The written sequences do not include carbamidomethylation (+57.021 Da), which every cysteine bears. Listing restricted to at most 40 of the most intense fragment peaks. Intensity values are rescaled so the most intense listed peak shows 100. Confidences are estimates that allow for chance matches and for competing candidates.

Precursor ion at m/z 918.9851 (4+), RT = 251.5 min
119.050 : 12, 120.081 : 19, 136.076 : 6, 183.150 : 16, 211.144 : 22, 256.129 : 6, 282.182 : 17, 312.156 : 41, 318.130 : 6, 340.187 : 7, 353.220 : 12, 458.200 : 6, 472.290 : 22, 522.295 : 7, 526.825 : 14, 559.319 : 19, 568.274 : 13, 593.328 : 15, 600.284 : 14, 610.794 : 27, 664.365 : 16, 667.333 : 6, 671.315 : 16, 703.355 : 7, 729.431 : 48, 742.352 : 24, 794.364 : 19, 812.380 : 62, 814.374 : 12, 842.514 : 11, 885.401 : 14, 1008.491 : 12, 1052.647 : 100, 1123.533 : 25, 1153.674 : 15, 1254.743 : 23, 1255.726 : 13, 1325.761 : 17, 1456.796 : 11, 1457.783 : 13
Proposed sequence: QEQSPELPVDPLAAPSAMAAAAAMATTPLLGLSPLSR
Estimated confidence: probable, 90%
Elemental formula: C160H266N42O52S2
Error: +5.7 ppm
Protein match: Cyclic AMP-responsive element-binding protein 3-like protein 1 (CREB3L1, Q96BA8)
Organism: Homo sapiens
Residues whose order the peaks leave open: Q1-L7, P8-V9, P11-A23, P28-L29, G31-L32, P34-R37
Fragment ions:
119.050 : 12 ?, 120.081 : 19 ?, 136.076 : 6 ?, 183.150 : 16 int(LP-CO), 211.144 : 22 int(LP), 256.129 : 6 int(APS), 282.182 : 17 int(PLA), 312.156 : 41 int(PVD), 318.130 : 6 ?, 340.187 : 7 int(PEL), 353.220 : 12 int(PLAA), 458.200 : 6 ?, 472.290 : 22 y4, 522.295 : 7 int(PVDPL), 526.825 : 14 y10 2+, 559.319 : 19 y5, 568.274 : 13 ?, 593.328 : 15 int(PVDPLA), 600.284 : 14 ?, 610.794 : 27 ?, 664.365 : 16 ?, 667.333 : 6 ?, 671.315 : 16 ?, 703.355 : 7 ?, 729.431 : 48 y7, 742.352 : 24 ?, 794.364 : 19 b7-H2O, 812.380 : 62 b7, 814.374 : 12 ?, 842.514 : 11 y8, 885.401 : 14 ?, 1008.491 : 12 b9, 1052.647 : 100 y10, 1123.533 : 25 b10, 1153.674 : 15 y11, 1254.743 : 23 y12, 1255.726 : 13 ?, 1325.761 : 17 y13, 1456.796 : 11 y14, 1457.783 : 13 ?

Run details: Material from Homo sapiens was analysed. Sample details: material: cell line; strain: IOSE7675. Digestion enzyme: trypsin. Fragmentation | HCD.